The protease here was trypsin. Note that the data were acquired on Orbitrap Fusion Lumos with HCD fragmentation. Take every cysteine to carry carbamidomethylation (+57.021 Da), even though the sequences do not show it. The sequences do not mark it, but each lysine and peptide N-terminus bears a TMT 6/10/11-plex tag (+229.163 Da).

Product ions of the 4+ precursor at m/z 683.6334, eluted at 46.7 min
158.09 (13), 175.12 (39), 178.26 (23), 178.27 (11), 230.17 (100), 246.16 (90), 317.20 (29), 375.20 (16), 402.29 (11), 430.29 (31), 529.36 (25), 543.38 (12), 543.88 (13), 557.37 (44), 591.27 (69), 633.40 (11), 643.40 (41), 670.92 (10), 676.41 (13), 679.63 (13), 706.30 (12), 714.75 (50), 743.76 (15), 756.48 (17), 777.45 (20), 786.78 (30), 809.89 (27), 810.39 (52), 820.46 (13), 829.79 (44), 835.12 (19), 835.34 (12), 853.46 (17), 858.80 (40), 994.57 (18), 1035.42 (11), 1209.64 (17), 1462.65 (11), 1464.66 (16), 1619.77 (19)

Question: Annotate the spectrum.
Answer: 175.12 (y1 +R); 246.16 (y2 +A); 375.20 (y3 +E); 591.27 (y5 +SE); 706.30 (y6 +D); 835.34 (y7 +E); 1035.42 (y9 +AE); 809.89 (y12 2+ +PEK); 317.20 (b1 +S); 430.29 (b2 +I); 529.36 (b3 +V); 643.40 (b4 +N); 756.48 (b5 +I); 557.37 (b6 2+ +K); 158.09 (y1-NH3); 402.29 (a2); 230.17 (cleaved tag); 810.39 (y12 2+ isotope)

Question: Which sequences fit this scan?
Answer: SIVNIKPEKAEEDSEEAR (prob. 99%)

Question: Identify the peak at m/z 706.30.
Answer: m/z: 706.30 | Ion: y6 | Description: the last 6 residues (DSEEAR), charge 1+

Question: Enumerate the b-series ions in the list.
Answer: b1, b2, b3, b4, b5 and b6.